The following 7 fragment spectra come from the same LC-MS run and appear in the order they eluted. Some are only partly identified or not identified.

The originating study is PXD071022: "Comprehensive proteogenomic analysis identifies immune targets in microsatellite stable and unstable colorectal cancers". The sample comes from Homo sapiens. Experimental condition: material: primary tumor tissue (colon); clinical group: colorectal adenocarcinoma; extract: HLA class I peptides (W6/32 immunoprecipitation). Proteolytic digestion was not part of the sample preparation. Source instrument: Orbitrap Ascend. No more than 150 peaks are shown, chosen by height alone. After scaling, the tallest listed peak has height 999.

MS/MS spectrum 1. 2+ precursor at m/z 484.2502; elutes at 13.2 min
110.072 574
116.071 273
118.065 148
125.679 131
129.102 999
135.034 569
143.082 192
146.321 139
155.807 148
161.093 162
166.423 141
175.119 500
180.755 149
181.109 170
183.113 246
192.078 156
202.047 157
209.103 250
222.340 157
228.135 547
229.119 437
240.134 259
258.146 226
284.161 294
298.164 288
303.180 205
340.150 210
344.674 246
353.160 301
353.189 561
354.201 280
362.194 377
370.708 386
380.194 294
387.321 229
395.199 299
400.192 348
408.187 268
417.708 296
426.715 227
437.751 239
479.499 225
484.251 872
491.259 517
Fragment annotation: no assignments
Proposed peptide: none found

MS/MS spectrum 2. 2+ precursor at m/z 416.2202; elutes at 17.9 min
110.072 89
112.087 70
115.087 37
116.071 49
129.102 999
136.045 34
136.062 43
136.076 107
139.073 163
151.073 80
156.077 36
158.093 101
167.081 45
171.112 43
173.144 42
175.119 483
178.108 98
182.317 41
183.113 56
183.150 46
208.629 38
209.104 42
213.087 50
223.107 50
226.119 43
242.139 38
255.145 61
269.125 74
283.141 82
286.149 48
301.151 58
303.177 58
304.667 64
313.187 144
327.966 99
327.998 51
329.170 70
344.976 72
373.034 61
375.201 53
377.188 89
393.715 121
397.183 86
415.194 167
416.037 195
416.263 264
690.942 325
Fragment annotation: no assignments
Proposed peptide: no peptide assigned

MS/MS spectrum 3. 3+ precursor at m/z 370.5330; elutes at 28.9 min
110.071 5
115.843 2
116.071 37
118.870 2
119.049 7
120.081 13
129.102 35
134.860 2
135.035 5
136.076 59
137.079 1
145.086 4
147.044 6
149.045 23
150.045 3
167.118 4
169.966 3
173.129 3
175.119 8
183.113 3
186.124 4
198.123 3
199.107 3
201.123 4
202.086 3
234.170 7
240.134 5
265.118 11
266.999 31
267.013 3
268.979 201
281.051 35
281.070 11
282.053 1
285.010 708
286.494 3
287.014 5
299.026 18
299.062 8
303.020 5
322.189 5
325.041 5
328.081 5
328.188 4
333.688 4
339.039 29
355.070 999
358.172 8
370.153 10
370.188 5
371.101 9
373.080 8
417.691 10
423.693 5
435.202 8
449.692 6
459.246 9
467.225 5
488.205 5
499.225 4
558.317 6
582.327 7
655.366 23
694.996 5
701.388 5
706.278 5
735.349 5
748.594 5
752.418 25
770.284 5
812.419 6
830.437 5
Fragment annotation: 175.119 -> y_1; 322.189 -> y_2; 459.246 -> y_3; 558.317 -> y_4; 655.366 -> y_5; 328.188 -> y_5²⁺; 752.418 -> y_6; 358.172 -> b_4; 110.071 -> Imm-H; 120.081 -> Imm-F
Proposed peptide: GGKDPPVHFR
Confidence: 50%

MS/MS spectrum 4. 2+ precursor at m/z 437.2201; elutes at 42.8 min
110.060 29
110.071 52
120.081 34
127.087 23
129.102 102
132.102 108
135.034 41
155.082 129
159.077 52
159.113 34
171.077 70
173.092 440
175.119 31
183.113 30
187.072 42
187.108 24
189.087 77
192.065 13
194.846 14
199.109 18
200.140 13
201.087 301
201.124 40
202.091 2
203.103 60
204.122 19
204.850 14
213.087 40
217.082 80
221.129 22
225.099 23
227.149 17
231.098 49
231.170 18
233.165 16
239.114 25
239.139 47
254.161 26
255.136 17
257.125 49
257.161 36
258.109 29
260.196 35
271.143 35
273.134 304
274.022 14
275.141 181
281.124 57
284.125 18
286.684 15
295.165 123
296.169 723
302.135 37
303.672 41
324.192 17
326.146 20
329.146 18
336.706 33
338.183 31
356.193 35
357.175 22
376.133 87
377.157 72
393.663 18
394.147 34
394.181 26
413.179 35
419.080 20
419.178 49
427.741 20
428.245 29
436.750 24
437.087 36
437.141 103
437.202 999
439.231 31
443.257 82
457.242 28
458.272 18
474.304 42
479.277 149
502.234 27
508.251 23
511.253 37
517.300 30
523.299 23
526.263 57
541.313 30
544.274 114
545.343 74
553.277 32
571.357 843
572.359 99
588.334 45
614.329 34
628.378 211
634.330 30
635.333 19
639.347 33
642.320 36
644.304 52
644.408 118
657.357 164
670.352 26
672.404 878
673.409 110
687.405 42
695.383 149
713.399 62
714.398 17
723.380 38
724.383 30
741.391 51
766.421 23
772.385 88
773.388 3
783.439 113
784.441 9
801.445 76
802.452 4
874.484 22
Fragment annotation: 132.102 -> y_1; 356.193 -> y_3; 457.242 -> y_4; 544.274 -> y_5; 657.357 -> y_6; 772.385 -> y_7; 217.082 -> b_2; 201.124 -> y_2-H2O; 338.183 -> y_3-H2O; 439.231 -> y_4-H2O; 526.263 -> y_5-H2O; 639.347 -> y_6-H2O; 189.087 -> a_2; 110.071 -> Imm-H; 773.388 -> y_7+i
Proposed peptide: TDISTHSL
Confidence: 90%
Matched intensity: 10%; Protein's organism: Homo sapiens; Residues the ladder does not order: H6-S7

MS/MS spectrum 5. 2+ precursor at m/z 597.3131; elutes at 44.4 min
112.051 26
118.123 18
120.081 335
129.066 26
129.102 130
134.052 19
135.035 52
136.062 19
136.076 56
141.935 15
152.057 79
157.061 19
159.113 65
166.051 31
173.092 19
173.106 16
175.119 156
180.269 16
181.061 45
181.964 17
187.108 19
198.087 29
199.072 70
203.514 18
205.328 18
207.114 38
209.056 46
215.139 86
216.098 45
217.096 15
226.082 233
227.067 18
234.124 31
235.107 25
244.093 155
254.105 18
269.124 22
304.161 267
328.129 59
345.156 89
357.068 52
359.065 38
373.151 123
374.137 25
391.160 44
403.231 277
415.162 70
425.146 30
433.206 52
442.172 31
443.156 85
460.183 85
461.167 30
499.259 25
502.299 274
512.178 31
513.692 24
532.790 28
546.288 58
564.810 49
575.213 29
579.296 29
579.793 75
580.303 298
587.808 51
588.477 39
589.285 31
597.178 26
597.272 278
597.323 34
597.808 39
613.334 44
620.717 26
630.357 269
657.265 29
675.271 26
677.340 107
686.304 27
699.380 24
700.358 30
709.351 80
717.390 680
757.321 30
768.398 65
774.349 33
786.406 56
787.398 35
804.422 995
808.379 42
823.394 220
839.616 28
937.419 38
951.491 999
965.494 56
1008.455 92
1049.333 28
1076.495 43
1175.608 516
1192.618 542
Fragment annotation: 175.119 -> y_1; 304.161 -> y_2; 433.206 -> y_3; 546.288 -> y_4; 709.351 -> y_5; 823.394 -> y_6; 951.491 -> y_7; 532.790 -> y_8²⁺; 215.139 -> a_2; 136.076 -> Imm-Y
Proposed peptide: EIKNYIEER
Confidence: 99%
Matched intensity: 20%; Protein's organism: Homo sapiens; Residues the ladder does not order: none

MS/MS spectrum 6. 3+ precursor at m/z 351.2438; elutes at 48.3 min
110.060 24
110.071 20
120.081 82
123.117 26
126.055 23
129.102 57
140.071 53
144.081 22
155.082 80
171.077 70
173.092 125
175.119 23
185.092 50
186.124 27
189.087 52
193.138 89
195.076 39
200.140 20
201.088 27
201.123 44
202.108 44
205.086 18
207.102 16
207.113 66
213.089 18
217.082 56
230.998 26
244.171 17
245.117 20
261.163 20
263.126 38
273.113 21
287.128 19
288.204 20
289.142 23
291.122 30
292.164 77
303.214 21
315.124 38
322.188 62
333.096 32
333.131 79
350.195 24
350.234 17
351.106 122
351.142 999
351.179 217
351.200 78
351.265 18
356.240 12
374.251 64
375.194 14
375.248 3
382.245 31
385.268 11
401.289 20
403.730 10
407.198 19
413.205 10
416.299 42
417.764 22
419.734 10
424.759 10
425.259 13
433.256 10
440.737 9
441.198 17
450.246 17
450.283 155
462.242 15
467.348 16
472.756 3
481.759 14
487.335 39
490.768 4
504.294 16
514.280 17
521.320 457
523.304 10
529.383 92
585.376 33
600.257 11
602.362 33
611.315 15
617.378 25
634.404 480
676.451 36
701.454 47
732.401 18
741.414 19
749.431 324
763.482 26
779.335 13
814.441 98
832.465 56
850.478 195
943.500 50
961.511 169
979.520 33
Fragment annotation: no assignments
Proposed peptide: unassigned

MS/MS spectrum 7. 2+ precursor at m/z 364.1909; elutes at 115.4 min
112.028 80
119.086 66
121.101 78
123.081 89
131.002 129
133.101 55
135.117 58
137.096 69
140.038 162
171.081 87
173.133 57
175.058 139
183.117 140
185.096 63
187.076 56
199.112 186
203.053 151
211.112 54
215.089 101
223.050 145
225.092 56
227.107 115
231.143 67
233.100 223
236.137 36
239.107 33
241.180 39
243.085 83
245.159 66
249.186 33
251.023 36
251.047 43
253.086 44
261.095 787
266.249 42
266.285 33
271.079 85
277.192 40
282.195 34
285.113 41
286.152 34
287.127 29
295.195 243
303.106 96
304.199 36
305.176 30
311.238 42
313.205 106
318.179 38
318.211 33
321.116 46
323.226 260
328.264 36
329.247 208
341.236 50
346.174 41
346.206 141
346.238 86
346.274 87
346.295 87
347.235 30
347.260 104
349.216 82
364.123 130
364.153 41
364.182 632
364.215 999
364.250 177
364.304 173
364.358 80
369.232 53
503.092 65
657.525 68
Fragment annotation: no assignments
Proposed peptide: unknown